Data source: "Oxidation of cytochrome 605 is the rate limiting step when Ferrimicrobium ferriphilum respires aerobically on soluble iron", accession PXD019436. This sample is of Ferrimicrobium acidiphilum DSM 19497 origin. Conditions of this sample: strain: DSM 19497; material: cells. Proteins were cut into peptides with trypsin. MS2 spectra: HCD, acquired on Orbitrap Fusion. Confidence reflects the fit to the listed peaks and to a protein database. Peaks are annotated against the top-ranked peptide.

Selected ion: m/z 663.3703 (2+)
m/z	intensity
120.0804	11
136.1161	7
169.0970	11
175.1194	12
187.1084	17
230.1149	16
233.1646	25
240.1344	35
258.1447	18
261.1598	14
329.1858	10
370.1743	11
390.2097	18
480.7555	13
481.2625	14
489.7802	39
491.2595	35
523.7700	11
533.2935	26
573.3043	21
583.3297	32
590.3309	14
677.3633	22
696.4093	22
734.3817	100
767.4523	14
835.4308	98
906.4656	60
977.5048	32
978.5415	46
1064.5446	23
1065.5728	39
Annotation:
ion	m/z
immonium F	120.0804
y1+	175.1194
a2+	233.1646
b2+	261.1598
SPNA internal	370.1743
y9-NH3++	481.2625
y9++	489.7802
y10++	533.2935
y5+	583.3297
y6+	696.4093
y7+	767.4523
y9+	978.5415
y10+	1065.5728
Sequences that fit:
#1 FLSPNALSALHR [99%]
Theoretical neutral mass: 1324.7252 Da; Precursor error: +0.7 ppm; Intensity explained: 35%; Bonds covered: 6 of 11; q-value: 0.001; Protein: histidine kinase (pdtaS, A0A0D8FSW1); Observed mass: 1324.726 Da; Residues whose order the peaks leave open: F1-L2, P4-N5, S8-H11